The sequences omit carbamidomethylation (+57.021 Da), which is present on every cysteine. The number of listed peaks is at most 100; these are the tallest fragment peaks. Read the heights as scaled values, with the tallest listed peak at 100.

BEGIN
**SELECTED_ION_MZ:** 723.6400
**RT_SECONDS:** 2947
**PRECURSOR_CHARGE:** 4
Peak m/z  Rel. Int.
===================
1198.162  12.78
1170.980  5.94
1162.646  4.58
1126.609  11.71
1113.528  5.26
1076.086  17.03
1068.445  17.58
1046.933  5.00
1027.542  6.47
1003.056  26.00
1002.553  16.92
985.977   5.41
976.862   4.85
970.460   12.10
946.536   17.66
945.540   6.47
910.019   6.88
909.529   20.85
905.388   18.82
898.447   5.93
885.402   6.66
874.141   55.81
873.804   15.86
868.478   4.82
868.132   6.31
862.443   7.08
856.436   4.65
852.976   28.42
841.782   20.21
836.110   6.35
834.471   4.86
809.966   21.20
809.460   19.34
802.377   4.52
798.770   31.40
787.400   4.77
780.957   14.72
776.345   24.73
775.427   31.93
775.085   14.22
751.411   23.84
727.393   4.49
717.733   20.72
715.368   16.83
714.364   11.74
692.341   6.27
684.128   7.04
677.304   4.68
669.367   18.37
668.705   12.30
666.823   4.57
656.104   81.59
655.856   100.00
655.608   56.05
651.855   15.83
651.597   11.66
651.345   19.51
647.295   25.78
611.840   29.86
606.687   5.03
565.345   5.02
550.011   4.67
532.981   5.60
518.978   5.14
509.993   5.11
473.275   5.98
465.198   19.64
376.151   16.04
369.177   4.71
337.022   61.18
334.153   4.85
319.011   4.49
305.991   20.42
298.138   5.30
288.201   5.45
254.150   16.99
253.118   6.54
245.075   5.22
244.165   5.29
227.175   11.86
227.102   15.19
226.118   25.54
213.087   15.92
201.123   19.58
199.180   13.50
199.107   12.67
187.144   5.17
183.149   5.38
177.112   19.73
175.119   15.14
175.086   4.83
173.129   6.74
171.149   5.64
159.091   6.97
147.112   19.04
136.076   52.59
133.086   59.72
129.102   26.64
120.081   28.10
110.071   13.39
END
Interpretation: ASLPQ(deam)AATFGELSGPLKPGSPYRPPVPR
P(correct): 75%
Other possibilities: ASLPQAATFGELSGPLKPGSPYRPPVPR at M+1, probability 25%
Deamidation and a 13C precursor both add about 1 Da.
From protein: Genetic suppressor element 1 (GSE1, Q14687); Organism: Homo sapiens
Labelled peaks for the leading candidate:
- F immonium, 120.081
- Y immonium, 136.076
- y1, 175.119
- a3, 244.165
- b3-H2O, 254.150
- internal PQ(deam)A, 298.138
- internal PQ(deam)AA, 369.177
- y5, 565.345
- y17+++, 606.687
- y11++, 611.840
- y25++++, 655.856
- y25++++ iso1, 656.104
- y19+++, 668.705
- y26++++, 684.128
- y20+++, 717.733
- y21+++, 751.411
- y22+++, 775.085
- y14++, 780.957
- y23+++, 798.770
- y15++, 809.460
- y15++ iso1, 809.966
- y24+++, 841.782
- y16++, 852.976
- b26+++, 874.141
- y17++, 909.529
- y19++, 1002.553
- y19++ iso1, 1003.056
- y20++, 1076.086
- y21++, 1126.609

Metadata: Taxon: Homo sapiens. Proteolysis: trypsin. For these spectra the fragmentation method was HCD.